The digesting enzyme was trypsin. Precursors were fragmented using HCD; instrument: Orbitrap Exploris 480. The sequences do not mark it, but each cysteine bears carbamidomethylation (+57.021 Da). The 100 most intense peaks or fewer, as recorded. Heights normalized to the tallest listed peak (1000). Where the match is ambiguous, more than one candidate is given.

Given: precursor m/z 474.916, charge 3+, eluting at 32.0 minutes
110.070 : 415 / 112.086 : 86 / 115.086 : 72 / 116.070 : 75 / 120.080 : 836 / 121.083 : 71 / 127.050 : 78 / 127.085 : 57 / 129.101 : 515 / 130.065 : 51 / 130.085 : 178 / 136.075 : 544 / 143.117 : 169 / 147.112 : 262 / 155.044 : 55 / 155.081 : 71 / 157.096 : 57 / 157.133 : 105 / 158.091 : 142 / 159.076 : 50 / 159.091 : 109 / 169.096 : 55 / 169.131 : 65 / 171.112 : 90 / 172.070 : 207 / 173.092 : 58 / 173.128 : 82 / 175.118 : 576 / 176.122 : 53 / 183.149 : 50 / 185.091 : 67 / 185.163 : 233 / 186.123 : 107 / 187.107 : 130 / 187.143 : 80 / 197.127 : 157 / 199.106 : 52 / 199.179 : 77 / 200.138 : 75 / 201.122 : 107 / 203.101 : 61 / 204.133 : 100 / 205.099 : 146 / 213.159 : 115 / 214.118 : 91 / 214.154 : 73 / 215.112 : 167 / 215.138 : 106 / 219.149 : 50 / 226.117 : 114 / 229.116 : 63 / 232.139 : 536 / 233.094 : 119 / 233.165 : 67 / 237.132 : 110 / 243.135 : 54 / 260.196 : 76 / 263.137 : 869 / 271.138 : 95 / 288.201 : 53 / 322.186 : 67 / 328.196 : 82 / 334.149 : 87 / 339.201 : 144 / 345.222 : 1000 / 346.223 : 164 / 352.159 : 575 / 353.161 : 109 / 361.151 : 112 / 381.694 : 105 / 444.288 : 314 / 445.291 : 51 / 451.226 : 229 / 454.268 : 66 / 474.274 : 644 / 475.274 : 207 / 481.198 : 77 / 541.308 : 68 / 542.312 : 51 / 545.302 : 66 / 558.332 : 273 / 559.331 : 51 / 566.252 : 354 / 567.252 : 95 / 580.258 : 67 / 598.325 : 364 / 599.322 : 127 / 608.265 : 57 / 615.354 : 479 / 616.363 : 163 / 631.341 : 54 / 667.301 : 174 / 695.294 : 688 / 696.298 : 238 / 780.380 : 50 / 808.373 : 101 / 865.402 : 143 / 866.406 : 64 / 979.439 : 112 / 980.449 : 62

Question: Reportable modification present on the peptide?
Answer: None to report.

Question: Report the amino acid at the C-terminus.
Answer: Arginine (R)

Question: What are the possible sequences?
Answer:
1. DVHVDEIGNVIGR (prob. 99%)

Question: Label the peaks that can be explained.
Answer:
- imm. H, 110.070
- imm. R-NH3, 112.086
- int IG-CO, 143.117
- y1-NH3+, 158.091
- int IG, 171.112
- int GN, 172.070
- y1+, 175.118
- y1+ isotope, 176.122
- int VI-CO, 185.163
- int NV-CO, 186.123
- a2+, 187.107
- int VI, 213.159
- int NV, 214.118
- y2-NH3+, 215.112
- b4++, 226.117
- y2+, 232.139
- int VH, 237.132
- int GNV, 271.138
- y3-NH3+, 328.196
- b3-H2O+, 334.149
- y3+, 345.222
- y3+ isotope, 346.223
- b3+, 352.159
- b3+ isotope, 353.161
- y4+, 444.288
- y4+ isotope, 445.291
- b4+, 451.226
- int HVDE, 481.198
- y5-NH3+, 541.308
- y5-NH3+ isotope, 542.312
- y5+, 558.332
- y5+ isotope, 559.331
- b5+, 566.252
- b5+ isotope, 567.252
- y6-NH3+, 598.325
- y6+, 615.354
- y6+ isotope, 616.363
- a6+, 667.301
- b6+, 695.294
- b6+ isotope, 696.298
- a7+, 780.380
- b7+, 808.373
- b8+, 865.402
- b8+ isotope, 866.406
- b9+, 979.439
- b9+ isotope, 980.449